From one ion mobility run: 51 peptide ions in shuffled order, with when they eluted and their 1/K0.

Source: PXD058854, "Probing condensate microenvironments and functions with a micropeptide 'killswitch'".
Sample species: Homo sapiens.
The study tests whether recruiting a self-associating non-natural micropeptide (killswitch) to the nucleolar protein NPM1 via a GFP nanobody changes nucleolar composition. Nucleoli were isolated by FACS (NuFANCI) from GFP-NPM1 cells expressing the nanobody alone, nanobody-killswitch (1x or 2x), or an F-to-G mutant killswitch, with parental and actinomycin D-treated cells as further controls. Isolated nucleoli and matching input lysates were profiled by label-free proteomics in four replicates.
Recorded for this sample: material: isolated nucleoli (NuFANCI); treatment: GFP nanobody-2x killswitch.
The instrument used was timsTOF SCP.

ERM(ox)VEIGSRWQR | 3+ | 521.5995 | 18.7 min | 0.816
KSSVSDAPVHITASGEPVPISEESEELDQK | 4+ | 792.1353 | 35.1 min | 1.052
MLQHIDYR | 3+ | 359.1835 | 19.5 min | 0.718
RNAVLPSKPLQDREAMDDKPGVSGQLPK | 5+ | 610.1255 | 26.5 min | 0.915
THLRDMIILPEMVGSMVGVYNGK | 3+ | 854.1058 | 55.9 min | 0.979
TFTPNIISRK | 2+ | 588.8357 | 26.4 min | 0.922
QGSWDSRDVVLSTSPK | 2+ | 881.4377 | 28.6 min | 1.141
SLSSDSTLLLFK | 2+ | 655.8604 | 46.4 min | 0.971
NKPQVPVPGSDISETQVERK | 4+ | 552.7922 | 25.4 min | 0.886
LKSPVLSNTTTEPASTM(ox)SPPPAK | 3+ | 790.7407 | 24.9 min | 0.958
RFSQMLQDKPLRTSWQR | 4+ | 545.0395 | 29.0 min | 0.823
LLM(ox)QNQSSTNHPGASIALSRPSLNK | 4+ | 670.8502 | 27.8 min | 0.958
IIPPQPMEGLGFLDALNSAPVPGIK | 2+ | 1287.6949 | 62.6 min | 1.385
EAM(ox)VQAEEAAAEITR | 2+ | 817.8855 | 29.3 min | 1.038
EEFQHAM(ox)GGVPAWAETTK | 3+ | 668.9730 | 29.4 min | 0.842
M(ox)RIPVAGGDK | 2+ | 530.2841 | 14.3 min | 0.831
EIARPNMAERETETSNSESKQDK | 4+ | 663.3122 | 14.2 min | 0.922
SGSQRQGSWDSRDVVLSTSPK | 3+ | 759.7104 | 24.9 min | 0.984
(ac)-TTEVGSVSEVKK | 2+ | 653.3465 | 21.0 min | 0.973
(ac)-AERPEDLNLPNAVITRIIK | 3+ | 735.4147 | 51.4 min | 0.959
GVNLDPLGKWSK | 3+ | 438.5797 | 37.2 min | 0.753
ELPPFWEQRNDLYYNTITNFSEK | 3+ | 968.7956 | 51.3 min | 1.031
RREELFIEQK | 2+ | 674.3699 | 20.4 min | 0.964
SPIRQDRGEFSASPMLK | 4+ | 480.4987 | 26.4 min | 0.763
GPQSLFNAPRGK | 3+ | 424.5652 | 23.5 min | 0.730
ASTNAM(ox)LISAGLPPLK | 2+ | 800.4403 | 41.9 min | 1.081
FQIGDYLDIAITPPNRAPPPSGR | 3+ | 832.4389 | 51.2 min | 0.970
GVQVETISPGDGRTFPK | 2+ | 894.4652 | 29.6 min | 1.159
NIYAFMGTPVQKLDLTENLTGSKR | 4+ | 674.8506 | 47.3 min | 0.920
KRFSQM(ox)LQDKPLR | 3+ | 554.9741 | 15.4 min | 0.828
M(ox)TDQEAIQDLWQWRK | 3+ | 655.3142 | 44.4 min | 0.913
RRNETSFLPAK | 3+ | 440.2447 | 17.9 min | 0.790
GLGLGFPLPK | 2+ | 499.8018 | 46.5 min | 0.850
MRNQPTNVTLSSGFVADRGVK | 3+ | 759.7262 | 28.9 min | 1.035
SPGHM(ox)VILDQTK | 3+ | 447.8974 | 17.2 min | 0.738
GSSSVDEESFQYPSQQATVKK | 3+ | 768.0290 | 24.6 min | 0.960
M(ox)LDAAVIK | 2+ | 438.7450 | 24.1 min | 0.788
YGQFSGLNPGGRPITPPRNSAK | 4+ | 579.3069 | 27.7 min | 0.928
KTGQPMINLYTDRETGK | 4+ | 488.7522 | 25.8 min | 0.769
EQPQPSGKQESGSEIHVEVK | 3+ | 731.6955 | 18.2 min | 0.979
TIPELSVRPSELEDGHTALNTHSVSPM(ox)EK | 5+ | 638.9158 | 35.8 min | 0.912
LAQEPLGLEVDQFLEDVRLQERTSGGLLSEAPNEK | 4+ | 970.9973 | 61.0 min | 1.055
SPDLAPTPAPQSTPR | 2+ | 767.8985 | 23.3 min | 1.026
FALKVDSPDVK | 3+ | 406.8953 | 29.4 min | 0.768
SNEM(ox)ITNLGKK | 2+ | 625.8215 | 15.4 min | 0.946
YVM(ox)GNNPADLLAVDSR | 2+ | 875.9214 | 38.8 min | 1.074
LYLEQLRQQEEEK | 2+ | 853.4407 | 28.3 min | 1.115
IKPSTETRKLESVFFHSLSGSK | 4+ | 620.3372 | 39.0 min | 0.857
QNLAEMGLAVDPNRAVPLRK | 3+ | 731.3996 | 37.9 min | 0.967
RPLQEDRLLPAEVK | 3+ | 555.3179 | 27.5 min | 0.865
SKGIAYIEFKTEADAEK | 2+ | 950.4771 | 29.2 min | 1.187